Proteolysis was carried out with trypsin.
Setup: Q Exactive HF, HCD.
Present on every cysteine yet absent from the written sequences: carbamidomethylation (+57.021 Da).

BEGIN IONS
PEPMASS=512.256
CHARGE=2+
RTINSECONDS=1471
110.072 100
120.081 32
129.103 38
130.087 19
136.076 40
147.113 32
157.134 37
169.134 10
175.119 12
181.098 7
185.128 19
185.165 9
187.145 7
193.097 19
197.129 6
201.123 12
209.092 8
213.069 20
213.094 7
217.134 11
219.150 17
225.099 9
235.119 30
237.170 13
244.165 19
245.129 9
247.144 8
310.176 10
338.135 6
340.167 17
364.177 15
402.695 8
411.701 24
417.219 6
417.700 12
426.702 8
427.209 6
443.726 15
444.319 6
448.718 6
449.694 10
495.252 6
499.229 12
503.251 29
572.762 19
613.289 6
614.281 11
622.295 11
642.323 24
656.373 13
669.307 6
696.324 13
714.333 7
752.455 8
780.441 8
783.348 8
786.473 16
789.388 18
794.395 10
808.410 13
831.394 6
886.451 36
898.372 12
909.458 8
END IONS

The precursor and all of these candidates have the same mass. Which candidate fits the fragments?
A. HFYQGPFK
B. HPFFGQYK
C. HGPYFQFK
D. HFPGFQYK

B = HPFFGQYK. Matched fragment ions of the b and y series: 3 for A, 9 for B, 3 for C and 6 for D.

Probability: 99%
Assigned peaks: {"110.072": "immonium H", "120.081": "immonium F", "129.103": "y1-H2O", "130.087": "y1-NH3", "136.076": "immonium Y", "147.113": "y1", "217.134": "int. PF-CO", "235.119": "b2", "245.129": "int. PF", "310.176": "y2", "364.177": "b3-H2O", "443.726": "y7(2+)", "495.252": "y4", "503.251": "prec-H2O(2+)", "642.323": "y5", "696.324": "b6-H2O", "714.333": "b6", "789.388": "y6", "886.451": "y7"}